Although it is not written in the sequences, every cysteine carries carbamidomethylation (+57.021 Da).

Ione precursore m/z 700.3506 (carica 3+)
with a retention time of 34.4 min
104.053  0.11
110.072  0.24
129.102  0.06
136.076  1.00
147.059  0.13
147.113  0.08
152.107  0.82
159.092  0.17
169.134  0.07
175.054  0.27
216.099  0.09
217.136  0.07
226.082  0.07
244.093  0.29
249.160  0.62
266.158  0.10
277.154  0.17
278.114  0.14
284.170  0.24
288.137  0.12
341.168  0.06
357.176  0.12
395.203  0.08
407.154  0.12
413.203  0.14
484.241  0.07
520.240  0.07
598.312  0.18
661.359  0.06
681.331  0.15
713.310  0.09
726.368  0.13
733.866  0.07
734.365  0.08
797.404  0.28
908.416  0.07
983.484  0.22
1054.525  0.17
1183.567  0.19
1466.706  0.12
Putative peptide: IYNEISK(+68.03)EAWAQWQHK 99%
Mass error: +1.3 ppm | Explained intensity: 71% | Bond coverage: 11 of 15 | Protein's organism: Escherichia coli | Neutral mass: 2098.030 Da | Residues whose order the peaks leave open: I1-Y2, N3-E4, S6-K7, W13-Q14
Annotated peaks: 136.076 Y immonium; 249.160 a2; 244.093 int(NE); 797.404 y6; 284.170 y2; 110.072 H immonium; 983.484 y7; 1183.567 y9; 598.312 y4; 277.154 b2; 1054.525 y8; 159.092 W immonium; 278.114 int(YN); 413.203 int(SK(+68.03)E); 726.368 y5; 357.176 int(NEI); 407.154 int(YNE); 1466.706 y11; 216.099 int(NE-CO); 147.113 y1; 734.365 y11++ M+1; 395.203 y3-NH3; 733.866 y11++; 226.082 int(NE-H2O); 484.241 int(SK(+68.03)EA); 520.240 b4; 129.102 y1-H2O

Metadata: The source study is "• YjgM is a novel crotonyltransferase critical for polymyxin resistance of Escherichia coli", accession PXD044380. The specimen is from Escherichia coli. Digestion was done with trypsin. Instrument: Q Exactive, HCD.